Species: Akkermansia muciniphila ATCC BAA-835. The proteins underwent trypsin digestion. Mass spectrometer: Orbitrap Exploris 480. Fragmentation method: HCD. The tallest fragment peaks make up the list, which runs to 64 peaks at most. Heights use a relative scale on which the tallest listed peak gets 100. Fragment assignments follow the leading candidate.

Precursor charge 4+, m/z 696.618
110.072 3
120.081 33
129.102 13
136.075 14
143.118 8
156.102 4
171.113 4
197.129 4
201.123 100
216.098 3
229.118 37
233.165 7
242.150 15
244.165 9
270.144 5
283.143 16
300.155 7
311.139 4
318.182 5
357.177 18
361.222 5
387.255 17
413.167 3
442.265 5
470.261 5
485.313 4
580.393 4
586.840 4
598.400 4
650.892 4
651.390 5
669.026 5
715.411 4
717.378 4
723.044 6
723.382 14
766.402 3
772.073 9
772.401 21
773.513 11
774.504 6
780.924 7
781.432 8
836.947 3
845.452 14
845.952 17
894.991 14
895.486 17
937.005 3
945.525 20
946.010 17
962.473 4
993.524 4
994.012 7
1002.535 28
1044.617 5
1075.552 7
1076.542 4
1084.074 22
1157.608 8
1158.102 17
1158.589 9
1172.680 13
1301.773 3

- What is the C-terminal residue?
  K, that is, lysine.

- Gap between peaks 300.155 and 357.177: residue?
  A gap of 57.022 fits glycine (G), residue mass 57.021.

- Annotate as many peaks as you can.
  244.165 y2 +PK, 773.513 y6, 387.255 y6++, 1044.617 y9 +VGD, 1172.680 y11 +GA, 586.840 y11++, 650.892 y12++ +K, 715.411 y13++ +E, 780.924 y14++ +M, 845.452 y15++ +E, 894.991 y16++ +V, 945.525 y17++ +T, 1002.535 y18++ +N, 1084.074 y19++ +Y, 723.044 y19+++, 1157.608 y20++ +F, 772.073 y20+++, 229.118 b2 +DI, 300.155 b3 +A, 357.177 b4 +G, 470.261 b5 +L, 129.102 y1-H2O, 836.947 y15-NH3++, 937.005 y17-NH3++, 993.524 y18-H2O++, 994.012 y18-NH3++, 1075.552 y19-NH3++, 1076.542 b10-H2O, 201.123 a2, 442.265 a5, 143.118 internal GL-CO, 171.113 internal GL, 216.098 internal NT, 242.150 internal IAG, 283.143 internal FY-CO, 311.139 internal FY, 318.182 internal GLF, 120.081 imm. F, 136.075 imm. Y, 651.390 y12++ iso1, 723.382 y19+++ iso1, 772.401 y20+++ iso1, 781.432 y14++ iso1, 845.952 y15++ iso1, 895.486 y16++ iso1, 1158.102 y20++ iso1

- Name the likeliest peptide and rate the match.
  DIAGLFYNTVEMEKGAVGDIRIFPK, near certain, 99%

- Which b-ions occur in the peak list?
  b2, b3, b4 and b5.

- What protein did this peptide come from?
  RNA helicase (Amuc_0452, B2UNH8), residues 484 to 508.

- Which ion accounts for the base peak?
  The identity of the m/z 201.123 peak is a2: the first 2 residues (DI), charge 1+, minus CO.